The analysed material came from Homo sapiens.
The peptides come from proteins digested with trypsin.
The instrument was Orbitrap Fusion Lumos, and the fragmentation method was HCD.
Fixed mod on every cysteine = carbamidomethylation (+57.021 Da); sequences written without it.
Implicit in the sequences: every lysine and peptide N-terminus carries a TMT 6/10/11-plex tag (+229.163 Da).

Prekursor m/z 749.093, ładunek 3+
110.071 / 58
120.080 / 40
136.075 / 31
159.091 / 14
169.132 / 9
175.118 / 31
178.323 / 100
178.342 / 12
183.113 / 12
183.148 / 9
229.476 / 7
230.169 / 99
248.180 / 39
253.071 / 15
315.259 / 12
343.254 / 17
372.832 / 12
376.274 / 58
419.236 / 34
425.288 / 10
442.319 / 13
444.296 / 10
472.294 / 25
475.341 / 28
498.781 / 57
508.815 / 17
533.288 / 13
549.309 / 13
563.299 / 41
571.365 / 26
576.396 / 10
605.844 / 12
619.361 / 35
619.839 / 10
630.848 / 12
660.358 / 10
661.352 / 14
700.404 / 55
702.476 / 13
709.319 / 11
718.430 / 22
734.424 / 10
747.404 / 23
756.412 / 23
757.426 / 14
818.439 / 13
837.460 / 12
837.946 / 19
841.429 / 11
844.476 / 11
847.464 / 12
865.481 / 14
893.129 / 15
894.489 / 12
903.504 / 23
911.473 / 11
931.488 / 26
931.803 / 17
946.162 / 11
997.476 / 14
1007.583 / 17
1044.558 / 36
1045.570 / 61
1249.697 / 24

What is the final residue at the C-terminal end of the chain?
The residue is arginine (R).

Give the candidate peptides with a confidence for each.
MKYDEITATYLLLGR, 98%

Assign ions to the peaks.
175.118 y1, 1007.583 y9, 1249.697 y11, 498.781 b4++, 563.299 b5++, 619.839 b6++, 756.412 b9++, 837.946 b10++, 894.489 b11++, 661.352 b7-H2O++, 747.404 b9-H2O++, 136.075 imm(Y), 230.169 tag ion